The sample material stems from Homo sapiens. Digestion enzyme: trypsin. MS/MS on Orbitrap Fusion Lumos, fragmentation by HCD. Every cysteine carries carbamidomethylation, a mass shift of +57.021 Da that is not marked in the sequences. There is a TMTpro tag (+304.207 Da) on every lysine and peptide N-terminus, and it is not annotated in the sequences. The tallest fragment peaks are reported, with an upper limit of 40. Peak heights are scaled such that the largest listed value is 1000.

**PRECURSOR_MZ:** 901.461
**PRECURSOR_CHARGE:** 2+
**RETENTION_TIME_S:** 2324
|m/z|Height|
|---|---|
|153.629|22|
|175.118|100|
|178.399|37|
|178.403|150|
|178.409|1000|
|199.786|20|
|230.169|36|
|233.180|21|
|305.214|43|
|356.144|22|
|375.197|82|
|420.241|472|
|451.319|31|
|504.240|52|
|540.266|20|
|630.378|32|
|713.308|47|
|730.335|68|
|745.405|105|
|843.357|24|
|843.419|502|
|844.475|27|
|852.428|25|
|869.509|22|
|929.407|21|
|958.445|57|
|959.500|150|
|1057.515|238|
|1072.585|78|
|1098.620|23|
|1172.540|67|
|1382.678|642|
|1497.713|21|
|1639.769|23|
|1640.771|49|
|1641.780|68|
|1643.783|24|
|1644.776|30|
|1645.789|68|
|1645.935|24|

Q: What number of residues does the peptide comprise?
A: Number of residues: 13.

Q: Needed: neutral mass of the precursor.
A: Neutral mass: 1800.907 Da; formula: (m/z − 1.00728) × 2.

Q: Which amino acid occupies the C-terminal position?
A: R, arginine.

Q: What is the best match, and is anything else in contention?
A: DPIDVDLPEEAER
Assignment confidence: near certain

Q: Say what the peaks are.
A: 1382.678 is y(12); 843.419 is y(7); 420.241 is b(1); 1057.515 is y(9); 959.500 is b(6); 745.405 is b(4); 175.118 is y(1); 375.197 is y(3); 1072.585 is b(7); 730.335 is y(6); 1172.540 is y(10); 958.445 is y(8); 504.240 is y(4); 713.308 is y(6)-NH3; 305.214 is tag ion; 630.378 is b(3); 844.475 is b(5); 356.144 is internal PEE; 540.266 is internal PIDVD

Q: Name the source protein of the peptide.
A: Protein PML (PML, P29590), residues 412 to 424.